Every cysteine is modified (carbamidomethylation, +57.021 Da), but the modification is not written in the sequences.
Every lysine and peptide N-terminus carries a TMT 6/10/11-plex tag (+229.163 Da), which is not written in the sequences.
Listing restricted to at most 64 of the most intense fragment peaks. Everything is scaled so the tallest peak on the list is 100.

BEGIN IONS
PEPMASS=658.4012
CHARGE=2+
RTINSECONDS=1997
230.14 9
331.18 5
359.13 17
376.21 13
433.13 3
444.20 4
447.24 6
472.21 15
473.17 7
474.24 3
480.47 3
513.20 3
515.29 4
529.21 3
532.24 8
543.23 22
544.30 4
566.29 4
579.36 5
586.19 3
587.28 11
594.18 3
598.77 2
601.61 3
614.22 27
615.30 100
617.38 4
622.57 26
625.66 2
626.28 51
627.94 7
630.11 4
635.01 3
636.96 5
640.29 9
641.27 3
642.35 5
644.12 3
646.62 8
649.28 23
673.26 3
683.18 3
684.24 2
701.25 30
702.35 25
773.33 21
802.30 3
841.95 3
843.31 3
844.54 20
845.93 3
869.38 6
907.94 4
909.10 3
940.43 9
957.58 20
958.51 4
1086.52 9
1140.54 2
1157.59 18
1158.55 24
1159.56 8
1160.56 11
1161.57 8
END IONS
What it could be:
- ELAASPAAK, high
Modified residues: only the fixed ones
Monoisotopic mass: 1314.7913 Da
Precursor mass error: -2.6 ppm
Backbone bonds with an ion: 7 of 8
Observed mass: 1314.788 Da
Matched peaks: y4 (615.30), b5 (701.25), b4 (614.22), y5 (702.35), p-H2O^2+ (649.28), b3 (543.23), y6 (773.33), y8 (957.58), y7 (844.54), b1 (359.13), b2 (472.21), y1 (376.21), b8 (940.43), b7 (869.38), y2 (447.24), a1 (331.18), a2 (444.20), b3 isotope (544.30), a3 (515.29), y8 isotope (958.51)

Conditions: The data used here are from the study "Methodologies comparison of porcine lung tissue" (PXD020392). Sample source (organism): Sus scrofa domesticus. Recorded for this sample: material: lung tissue; tmt mix: control and hydrogen sulfide inhalation lung samples; fraction: fraction 4. For digestion, trypsin was used. MS instrument: Orbitrap Fusion Lumos | fragmentation: CID. Expect fragment mass errors of up to 0.5 m/z.